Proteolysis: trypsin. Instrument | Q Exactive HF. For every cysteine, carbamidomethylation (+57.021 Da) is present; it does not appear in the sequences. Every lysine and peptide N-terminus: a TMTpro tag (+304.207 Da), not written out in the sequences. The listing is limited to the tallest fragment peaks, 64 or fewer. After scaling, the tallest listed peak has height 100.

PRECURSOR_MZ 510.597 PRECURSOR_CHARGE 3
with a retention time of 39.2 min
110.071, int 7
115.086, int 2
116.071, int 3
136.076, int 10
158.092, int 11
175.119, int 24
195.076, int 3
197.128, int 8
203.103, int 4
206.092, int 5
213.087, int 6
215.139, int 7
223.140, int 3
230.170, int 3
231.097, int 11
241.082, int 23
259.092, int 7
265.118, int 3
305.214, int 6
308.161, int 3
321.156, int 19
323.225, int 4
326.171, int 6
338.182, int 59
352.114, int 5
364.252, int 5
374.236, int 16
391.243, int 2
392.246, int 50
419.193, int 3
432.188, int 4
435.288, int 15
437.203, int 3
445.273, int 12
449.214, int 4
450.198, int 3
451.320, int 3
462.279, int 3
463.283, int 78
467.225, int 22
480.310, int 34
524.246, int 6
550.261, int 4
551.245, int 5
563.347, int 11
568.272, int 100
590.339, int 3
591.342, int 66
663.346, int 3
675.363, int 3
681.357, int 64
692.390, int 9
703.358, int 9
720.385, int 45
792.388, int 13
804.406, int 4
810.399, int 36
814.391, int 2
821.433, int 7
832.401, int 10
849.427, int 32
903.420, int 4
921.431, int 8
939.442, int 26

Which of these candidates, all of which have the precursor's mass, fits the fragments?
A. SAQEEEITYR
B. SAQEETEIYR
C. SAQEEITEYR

(C)
b and y ions matched in the spectrum: 10 for A, 10 for B and 12 for C.

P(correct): 0.99
Identified fragments:
- 175.12: y(1)
- 338.18: y(2)
- 467.23: y(3)
- 568.27: y(4)
- 681.36: y(5)
- 810.40: y(6)
- 939.44: y(7)
- 392.25: b(1)
- 463.28: b(2)
- 591.34: b(3)
- 720.39: b(4)
- 849.43: b(5)
- 158.09: y(1)-NH3
- 321.16: y(2)-NH3
- 449.21: y(3)-H2O
- 450.20: y(3)-NH3
- 550.26: y(4)-H2O
- 551.25: y(4)-NH3
- 663.35: y(5)-H2O
- 792.39: y(6)-H2O
- 921.43: y(7)-H2O
- 445.27: b(2)-H2O
- 703.36: b(4)-NH3
- 832.40: b(5)-NH3
- 364.25: a(1)
- 435.29: a(2)
- 563.35: a(3)
- 692.39: a(4)
- 821.43: a(5)
- 197.13: int. IT-H2O
- 203.10: int. TE-CO
- 213.09: int. TE-H2O
- 215.14: int. IT
- 231.10: int. TE
- 241.08: int. EE-H2O
- 259.09: int. EE
- 136.08: immonium Y
- 305.21: whole tag